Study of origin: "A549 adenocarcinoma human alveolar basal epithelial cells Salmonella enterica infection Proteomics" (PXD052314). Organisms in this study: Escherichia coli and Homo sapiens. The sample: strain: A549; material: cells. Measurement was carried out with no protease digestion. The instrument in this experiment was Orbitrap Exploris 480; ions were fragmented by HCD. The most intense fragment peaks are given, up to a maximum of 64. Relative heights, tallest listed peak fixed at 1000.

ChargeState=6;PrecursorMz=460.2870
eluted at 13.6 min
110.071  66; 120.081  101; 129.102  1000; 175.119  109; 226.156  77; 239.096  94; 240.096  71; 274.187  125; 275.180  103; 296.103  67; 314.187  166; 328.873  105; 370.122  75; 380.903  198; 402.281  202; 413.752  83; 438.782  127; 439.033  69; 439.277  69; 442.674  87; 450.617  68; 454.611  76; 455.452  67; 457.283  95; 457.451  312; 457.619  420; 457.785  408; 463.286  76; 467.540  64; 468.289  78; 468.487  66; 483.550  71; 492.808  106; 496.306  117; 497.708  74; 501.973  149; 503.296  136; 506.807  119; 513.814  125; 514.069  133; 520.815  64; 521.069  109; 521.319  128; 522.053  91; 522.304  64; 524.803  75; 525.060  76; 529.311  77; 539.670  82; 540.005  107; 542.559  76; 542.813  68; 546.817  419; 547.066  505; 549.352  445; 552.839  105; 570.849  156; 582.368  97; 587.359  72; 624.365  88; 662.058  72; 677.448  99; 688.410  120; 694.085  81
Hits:
- ARRKDAKSVKIKKNKDNVKFKVR, probability 99%
PTMs: none
Precursor error: +0.4 ppm
Explained intensity: 44%
Backbone bonds with an ion: 13 of 22
Organism: Homo sapiens
Annotated peaks: imm F 120.081, y1 175.119, y2 274.187, y4++ 275.180, b5++ 314.187, b10+++ 380.903, y3 402.281, b7++ 413.752, prec-H2O^6 457.283, prec-NH3^6 457.451, prec-NH3^6 isotope 457.619, prec-NH3^6 2nd isotope 457.785, y12+++ 501.973, y8++ 503.296, b9++ 506.807, y13+++ 539.670, y13+++ isotope 540.005, y4 549.352, b10++ 570.849, y14+++ 582.368, y10++ 624.365, y5 677.448, y11++ 688.410, b18+++ 694.085